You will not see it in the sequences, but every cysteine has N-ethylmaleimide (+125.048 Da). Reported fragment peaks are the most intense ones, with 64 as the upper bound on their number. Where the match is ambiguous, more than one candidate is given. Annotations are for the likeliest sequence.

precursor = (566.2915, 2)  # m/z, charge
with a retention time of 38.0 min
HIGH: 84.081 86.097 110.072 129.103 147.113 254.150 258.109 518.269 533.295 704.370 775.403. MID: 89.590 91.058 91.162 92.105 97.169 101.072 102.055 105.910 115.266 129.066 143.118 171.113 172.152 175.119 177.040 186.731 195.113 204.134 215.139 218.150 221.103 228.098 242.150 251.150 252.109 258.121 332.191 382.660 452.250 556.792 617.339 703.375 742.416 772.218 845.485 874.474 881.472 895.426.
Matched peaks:
175.119 → y1 +R
518.269 → y5
617.339 → y6 +V
704.370 → y7 +S
775.403 → y8 +A
874.474 → y9 +V
129.066 → b2 +AG
258.109 → b3 +E
101.072 → a2
102.055 → imm. E
Likeliest peptide: AGEVASVSGAQR [confident]
Mods: none; Molecular formula: C45H78N16O18; Share of listed intensity explained: 29%; Bond coverage: 7 of 11; Order not fixed by the main ion series: A1-G2, S8-Q11

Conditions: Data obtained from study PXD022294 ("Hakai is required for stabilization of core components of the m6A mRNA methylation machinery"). Organism: Drosophila melanogaster. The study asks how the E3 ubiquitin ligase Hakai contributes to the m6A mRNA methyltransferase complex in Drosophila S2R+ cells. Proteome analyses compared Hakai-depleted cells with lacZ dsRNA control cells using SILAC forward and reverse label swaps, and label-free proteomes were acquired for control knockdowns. The sample: strain: S2R+; material: cells; genotype: control knockdown (lacZ dsRNA). Digested with trypsin. Instrument and fragmentation method: Q Exactive Plus, HCD.